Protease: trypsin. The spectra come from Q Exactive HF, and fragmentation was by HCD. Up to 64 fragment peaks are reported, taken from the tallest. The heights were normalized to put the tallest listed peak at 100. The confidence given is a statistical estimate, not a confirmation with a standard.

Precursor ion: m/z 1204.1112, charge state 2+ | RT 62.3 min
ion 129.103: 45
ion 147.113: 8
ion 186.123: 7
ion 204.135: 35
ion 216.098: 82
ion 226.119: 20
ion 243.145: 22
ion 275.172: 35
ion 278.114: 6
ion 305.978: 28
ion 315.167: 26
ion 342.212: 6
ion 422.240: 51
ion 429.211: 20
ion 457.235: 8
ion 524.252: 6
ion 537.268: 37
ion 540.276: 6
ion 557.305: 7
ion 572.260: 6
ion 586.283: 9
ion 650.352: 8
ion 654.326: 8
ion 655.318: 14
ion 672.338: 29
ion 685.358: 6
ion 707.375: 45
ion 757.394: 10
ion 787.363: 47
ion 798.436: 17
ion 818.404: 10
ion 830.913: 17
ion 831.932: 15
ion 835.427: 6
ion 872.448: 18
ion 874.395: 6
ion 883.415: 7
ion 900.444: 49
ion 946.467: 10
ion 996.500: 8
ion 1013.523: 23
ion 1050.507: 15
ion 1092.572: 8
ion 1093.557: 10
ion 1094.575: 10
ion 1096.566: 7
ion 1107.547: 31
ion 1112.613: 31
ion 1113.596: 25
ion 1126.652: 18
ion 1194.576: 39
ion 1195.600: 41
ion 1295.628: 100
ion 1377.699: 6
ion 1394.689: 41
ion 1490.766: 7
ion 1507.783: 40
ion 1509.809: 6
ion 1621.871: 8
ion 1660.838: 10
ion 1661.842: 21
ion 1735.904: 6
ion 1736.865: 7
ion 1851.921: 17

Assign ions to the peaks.
147.113 y1, 204.135 y2, 275.172 y3, 422.240 y4, 537.268 y5, 650.352 y6, 707.375 y7, 835.427 y8, 1107.547 y11, 1194.576 y12, 1295.628 y13, 1394.689 y14, 1507.783 y15, 1735.904 y17, 1096.566 y21^2+, 216.098 b2, 315.167 b3, 429.211 b4, 557.305 b5, 672.338 b6, 787.363 b7, 900.444 b8, 1013.523 b9, 129.103 y1-H2O, 186.123 y2-H2O, 818.404 y8-NH3, 946.467 y9-NH3, 1490.766 y15-NH3, 540.276 b5-NH3, 654.326 b6-H2O, 883.415 b8-NH3, 996.500 b9-NH3, 1094.575 b10-H2O, 872.448 a8, 1195.600 precursor-NH3^2+, 243.145 internal-NK, 342.212 internal-VNK

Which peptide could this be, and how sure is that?
1. TNVNKDDILVTSGSQQGLDFAGK	99%